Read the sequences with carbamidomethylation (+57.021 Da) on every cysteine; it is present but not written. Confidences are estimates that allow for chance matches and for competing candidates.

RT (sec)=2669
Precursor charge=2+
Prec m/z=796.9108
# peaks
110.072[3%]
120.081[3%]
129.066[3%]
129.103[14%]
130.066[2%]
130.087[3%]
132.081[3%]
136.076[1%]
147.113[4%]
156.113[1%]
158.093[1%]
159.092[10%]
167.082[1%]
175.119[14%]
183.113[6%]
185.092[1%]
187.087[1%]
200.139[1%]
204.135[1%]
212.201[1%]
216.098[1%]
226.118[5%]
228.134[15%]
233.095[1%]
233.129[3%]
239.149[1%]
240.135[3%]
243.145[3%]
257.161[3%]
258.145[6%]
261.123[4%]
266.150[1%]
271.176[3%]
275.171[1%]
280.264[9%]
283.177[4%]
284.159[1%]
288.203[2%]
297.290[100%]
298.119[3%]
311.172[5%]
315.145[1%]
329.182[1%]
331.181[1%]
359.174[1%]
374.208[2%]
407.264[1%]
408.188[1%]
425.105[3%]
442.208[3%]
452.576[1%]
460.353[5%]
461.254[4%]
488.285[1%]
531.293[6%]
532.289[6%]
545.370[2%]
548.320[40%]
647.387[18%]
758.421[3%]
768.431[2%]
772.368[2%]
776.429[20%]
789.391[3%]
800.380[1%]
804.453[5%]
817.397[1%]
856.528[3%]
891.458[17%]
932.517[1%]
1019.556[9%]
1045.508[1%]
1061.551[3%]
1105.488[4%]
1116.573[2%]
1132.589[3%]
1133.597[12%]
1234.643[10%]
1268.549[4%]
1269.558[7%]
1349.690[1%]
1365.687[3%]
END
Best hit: AGVMTNKDEVPYLR - 0.99
PTMs: none
Calculated mass: 1591.8028 Da
Matched intensity: 40%
Protein: Cytosol aminopeptidase (LAP3, P28838)
Residues: 483-496
Order not fixed by the main ion series: A1-G2, P11-Y12
What each peak is: 129.066 b2, 136.076 Imm-Y, 158.093 y1-NH3, 175.119 y1, 200.139 a3, 228.134 b3, 271.176 y2-NH3, 288.203 y2, 331.181 a4, 359.174 b4, 374.208 internal PYL, 442.208 b5-H2O, 531.293 y4-NH3, 548.320 y4, 647.387 y5, 758.421 y6-H2O, 776.429 y6, 891.458 y7, 1019.556 y8, 1045.508 b10, 1116.573 y9-NH3, 1133.597 y9, 1234.643 y10, 1365.687 y11

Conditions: The biological material was derived from Homo sapiens. Fragmentation technique: HCD.